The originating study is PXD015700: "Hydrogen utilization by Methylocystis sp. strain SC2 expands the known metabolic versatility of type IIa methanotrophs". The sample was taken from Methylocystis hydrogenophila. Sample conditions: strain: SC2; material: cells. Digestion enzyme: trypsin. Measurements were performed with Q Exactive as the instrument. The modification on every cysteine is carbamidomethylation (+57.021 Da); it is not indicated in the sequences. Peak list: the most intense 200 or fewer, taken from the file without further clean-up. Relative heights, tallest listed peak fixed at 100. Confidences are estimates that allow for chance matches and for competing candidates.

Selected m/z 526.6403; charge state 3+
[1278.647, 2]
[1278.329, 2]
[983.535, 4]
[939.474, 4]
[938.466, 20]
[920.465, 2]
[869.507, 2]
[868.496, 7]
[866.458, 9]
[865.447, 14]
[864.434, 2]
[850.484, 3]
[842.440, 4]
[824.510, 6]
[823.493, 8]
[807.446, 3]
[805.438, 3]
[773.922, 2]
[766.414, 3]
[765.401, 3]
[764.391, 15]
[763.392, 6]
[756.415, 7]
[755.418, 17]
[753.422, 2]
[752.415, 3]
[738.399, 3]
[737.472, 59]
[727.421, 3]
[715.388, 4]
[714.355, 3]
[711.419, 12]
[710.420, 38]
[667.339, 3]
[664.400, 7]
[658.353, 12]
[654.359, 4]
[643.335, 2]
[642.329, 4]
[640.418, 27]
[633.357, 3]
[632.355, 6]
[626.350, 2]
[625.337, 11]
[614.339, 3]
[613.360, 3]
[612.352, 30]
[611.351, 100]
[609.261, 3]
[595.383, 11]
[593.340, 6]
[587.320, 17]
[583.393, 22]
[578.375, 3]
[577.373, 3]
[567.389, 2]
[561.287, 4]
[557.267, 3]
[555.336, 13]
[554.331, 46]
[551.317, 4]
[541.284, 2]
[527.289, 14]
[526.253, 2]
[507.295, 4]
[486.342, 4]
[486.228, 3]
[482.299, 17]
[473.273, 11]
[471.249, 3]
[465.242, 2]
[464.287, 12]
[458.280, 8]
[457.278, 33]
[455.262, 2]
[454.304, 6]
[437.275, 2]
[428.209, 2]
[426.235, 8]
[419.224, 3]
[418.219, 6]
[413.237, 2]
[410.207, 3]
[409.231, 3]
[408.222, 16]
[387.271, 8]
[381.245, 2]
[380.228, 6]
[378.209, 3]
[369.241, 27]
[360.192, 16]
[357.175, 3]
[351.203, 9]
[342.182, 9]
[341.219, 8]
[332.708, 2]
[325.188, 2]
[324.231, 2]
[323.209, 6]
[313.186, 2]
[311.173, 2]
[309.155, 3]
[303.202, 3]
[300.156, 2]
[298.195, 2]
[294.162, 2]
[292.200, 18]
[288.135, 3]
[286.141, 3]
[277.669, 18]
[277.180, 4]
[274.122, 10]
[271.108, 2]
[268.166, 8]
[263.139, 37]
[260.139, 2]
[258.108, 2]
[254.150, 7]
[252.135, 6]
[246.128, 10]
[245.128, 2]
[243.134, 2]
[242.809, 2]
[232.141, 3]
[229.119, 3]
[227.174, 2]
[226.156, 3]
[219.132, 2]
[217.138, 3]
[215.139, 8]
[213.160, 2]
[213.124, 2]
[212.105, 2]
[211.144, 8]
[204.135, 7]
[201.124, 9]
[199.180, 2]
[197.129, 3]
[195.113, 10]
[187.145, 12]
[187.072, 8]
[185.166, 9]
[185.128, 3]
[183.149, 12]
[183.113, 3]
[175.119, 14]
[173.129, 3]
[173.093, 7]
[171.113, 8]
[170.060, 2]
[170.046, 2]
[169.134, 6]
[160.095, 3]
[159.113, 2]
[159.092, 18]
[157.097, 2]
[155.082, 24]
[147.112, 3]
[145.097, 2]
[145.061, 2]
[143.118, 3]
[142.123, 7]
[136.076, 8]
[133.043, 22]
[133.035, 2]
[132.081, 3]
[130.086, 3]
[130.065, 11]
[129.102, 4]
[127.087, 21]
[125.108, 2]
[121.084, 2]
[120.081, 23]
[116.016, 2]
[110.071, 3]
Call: LTGPILCLVGPPGVGK
Probability correct: 99%
Alternatives: none close
Molecular formula: C72H124N18O19S
Error: -1.3 ppm
Explained intensity: 37%
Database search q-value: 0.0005
Stretches of unproven order: L1-T2, G3-I5, P12-G13
Fragment annotation: 611.351 (y(7)) | 554.331 (y(6)) | 710.420 (y(8)) | 457.278 (y(5)) | 612.352 (y(7) isotope) | 133.043 (imm. C(cam)) | 277.669 (y(6)^2) | 482.299 (b(5)) | 755.418 (b(7)) | 408.222 (internal PPGVG) | 555.336 (y(6) isotope) | 187.145 (a(2)) | 464.287 (b(5)-18) | 711.419 (y(8) isotope) | 595.383 (b(6)) | 351.203 (b(4)-18) | 268.166 (internal GPI) | 215.139 (b(2)) | 458.280 (y(5) isotope) | 868.496 (b(8)) | 756.415 (b(7) isotope) | 204.135 (y(2)) | 254.150 (b(3)-18) | 252.135 (internal GPP) | 454.304 (a(5)) | 129.102 (y(1)-18) | 983.535 (y(10)) | 577.373 (b(6)-18) | 197.129 (b(2)-18) | 130.086 (y(1)-17) | 613.360 (y(7) 2nd isotope) | 727.421 (a(7)) | 303.202 (y(3)) | 147.112 (y(1)) | 850.484 (b(8)-18) | 309.155 (internal GPPG) | 578.375 (b(6)-18 isotope) | 869.507 (b(8) isotope) | 311.173 (internal PGVG) | 567.389 (a(6)) | 324.231 (internal PIL) | 455.262 (y(14)^3)